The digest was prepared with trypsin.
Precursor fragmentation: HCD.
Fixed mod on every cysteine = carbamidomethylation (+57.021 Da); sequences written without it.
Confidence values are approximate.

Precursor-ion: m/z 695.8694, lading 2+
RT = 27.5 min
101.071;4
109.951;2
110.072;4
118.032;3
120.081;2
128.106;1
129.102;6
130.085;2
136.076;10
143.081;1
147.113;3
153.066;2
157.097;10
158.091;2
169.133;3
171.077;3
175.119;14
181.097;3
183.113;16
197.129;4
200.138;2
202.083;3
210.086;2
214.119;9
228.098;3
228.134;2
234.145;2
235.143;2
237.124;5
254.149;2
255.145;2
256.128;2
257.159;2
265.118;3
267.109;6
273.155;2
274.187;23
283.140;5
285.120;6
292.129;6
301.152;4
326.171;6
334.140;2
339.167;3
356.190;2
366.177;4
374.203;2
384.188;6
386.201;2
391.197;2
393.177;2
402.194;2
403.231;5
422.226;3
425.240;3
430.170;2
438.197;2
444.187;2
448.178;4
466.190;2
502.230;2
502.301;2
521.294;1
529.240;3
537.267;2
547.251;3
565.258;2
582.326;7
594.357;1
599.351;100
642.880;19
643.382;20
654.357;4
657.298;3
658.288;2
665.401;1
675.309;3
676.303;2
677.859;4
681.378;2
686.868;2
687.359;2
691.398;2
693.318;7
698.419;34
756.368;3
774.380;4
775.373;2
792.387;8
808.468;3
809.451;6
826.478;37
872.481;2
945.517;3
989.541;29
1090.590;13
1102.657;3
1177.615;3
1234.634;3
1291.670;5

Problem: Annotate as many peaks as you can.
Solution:
ion	m/z
immonium Q	101.071
a2	129.102
immonium Y	136.076
b2	157.097
y1-NH3	158.091
internal VP-CO	169.133
y1	175.119
internal VP	197.129
internal QV-CO	200.138
internal GGS	202.083
b3	214.119
internal QV	228.134
internal TY-CO	237.124
y2-NH3	257.159
internal TY	265.118
a4	273.155
y2	274.187
b4-H2O	283.140
internal YQ	292.129
b4	301.152
internal PVE	326.171
a5	374.203
b5-H2O	384.188
y3-NH3	386.201
internal YQV	391.197
internal TYQ	393.177
b5	402.194
y3	403.231
internal VPVE	425.240
y4	502.301
a6	537.267
b6-H2O	547.251
b6	565.258
y5-NH3	582.326
y5	599.351
b7-H2O	675.309
p-H2O++	686.868
p-NH3++	687.359
b7	693.318
y6	698.419
b8-H2O	774.380
b8	792.387
y7-H2O	808.468
y7-NH3	809.451
y7	826.478
y8	989.541
y9	1090.590
y10	1177.615
y11	1234.634
y12	1291.670

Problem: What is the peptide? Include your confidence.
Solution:
#1 VGGSTYQVPVEVR [99%]

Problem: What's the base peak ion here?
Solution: m/z 599.351 is due to y5, that is, the last 5 residues (PVEVR), charge 1+.